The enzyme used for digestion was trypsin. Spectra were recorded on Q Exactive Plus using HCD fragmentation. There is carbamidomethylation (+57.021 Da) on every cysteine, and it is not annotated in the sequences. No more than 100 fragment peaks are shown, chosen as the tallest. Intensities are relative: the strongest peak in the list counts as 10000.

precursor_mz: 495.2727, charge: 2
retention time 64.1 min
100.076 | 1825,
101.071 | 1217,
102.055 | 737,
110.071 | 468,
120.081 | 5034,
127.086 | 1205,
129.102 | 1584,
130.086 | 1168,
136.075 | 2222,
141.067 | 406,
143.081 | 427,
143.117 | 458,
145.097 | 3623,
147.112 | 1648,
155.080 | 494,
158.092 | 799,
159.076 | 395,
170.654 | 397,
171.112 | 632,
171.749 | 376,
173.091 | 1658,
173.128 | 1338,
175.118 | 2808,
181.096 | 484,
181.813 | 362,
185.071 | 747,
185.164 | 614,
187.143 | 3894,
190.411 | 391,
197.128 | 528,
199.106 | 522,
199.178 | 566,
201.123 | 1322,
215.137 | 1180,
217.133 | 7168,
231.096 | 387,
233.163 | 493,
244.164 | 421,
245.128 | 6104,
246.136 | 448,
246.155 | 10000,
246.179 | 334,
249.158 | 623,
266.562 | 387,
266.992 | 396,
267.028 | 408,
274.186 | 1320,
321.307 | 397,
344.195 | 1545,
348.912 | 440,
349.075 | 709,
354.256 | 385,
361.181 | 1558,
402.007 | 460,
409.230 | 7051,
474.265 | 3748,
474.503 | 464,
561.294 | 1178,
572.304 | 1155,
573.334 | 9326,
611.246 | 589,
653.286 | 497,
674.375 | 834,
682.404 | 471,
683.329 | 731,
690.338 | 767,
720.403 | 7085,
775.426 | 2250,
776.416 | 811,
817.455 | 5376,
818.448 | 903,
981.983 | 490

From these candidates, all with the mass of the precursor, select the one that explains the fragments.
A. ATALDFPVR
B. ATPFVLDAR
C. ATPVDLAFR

Option B. b and y ions matched to peaks: 5 for A, 9 for B and 5 for C.

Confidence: secure, 99%
What each peak is:
120.081,Imm-F
145.097,a2
155.080,b2-H2O
158.092,y1-NH3
171.112,TP-CO internal
173.091,b2
175.118,y1
181.096,TP-H2O internal
199.106,TP internal
217.133,PF-CO internal
245.128,PF internal
246.155,y2
344.195,PFV internal
361.181,y3
409.230,y7(2+)
474.265,y4
572.304,PFVLD internal
573.334,y5
720.403,y6
817.455,y7